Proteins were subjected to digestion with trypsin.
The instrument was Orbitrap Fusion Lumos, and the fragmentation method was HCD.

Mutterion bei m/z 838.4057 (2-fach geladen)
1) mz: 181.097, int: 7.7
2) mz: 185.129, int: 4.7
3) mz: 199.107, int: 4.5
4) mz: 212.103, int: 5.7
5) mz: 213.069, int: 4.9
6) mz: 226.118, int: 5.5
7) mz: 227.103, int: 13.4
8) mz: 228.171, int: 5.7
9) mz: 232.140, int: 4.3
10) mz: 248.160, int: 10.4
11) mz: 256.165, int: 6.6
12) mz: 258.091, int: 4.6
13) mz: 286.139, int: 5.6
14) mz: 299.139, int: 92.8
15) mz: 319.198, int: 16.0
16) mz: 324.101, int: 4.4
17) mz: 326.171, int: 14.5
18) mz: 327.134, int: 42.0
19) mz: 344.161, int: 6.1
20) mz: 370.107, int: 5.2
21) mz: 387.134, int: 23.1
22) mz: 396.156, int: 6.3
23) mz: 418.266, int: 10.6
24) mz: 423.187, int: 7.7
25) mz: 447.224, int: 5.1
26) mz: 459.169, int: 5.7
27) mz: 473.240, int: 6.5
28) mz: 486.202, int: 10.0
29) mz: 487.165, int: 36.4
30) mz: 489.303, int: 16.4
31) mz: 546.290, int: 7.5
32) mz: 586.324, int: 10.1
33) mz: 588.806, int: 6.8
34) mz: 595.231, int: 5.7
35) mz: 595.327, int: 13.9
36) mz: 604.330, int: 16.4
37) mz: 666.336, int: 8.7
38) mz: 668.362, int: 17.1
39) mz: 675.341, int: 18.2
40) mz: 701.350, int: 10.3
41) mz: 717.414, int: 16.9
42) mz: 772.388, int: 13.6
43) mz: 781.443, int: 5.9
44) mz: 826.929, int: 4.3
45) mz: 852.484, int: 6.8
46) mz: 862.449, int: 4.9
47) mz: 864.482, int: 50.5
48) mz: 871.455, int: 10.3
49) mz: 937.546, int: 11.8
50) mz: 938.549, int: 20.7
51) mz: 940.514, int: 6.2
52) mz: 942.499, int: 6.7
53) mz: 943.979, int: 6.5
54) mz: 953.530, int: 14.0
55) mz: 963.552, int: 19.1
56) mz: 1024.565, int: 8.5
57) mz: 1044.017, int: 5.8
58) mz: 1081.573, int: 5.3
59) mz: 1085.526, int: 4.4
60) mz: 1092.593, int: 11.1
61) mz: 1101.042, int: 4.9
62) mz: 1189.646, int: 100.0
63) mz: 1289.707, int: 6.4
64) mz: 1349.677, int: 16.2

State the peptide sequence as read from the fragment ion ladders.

Precursor m/z 838.4057, charge 2+, neutral mass 1674.797 Da.

Starting from water plus a proton (19.018), the y series reads from the C-terminus:
y2 248.160: +229.142 = tentatively K + T, order unknown
y3 319.198: +71.038 = A
y4 418.266: +99.068 = V
y5 489.303: +71.037 = A
y6 604.330: +115.027 = D
y7 717.414: +113.084 = L/I
y8 864.482: +147.068 = F
y9 963.552: +99.070 = V
y10 1092.593: +129.041 = E
y11 1189.646: +97.053 = P
y12 1349.677: +160.031 = C(+57.02)
How far from the last y ion to MH+? 326.13 = tentatively Y + Y

The b series goes from the N-terminus, and its starting value is a proton (1.007):
b2 327.134: +326.127 = tentatively Y + Y
b3 487.165: +160.031 = C(+57.02)

Partial sequence: [gap 326.127]C(+57.02)PEVFLDAVA[gap 229.142]. L stands for leucine or isoleucine, which have the same mass.

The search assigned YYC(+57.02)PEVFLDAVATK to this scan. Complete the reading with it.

- YY: calculated 326.127, observed 326.127
- TK: calculated 229.143, observed 229.142
Calculated mass 1674.796 Da; observed 1674.797 Da.

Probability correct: 99%
Marked peaks: 1189.65 y11; 299.14 a2; 864.48 y8; 327.13 b2; 487.17 b3; 387.13 internal-C(+57.02)PE; 963.55 y9; 675.34 y12++; 717.41 y7; 489.30 y5; 604.33 y6; 1349.68 y12; 319.20 y3; 326.17 internal-PEV; 595.33 y11++; 227.10 internal-PE; 1092.59 y10; 418.27 y4; 248.16 y2; 701.35 internal-PEVFLD; 586.32 y6-H2O; 486.20 internal-C(+57.02)PEV; 666.34 y12-H2O++; 473.24 internal-PEVF; 459.17 a3; 286.14 internal-DAV; 447.22 internal-FLDA; 258.09 internal-C(+57.02)P; 199.11 internal-PE-CO; 324.10 internal-YC(+57.02)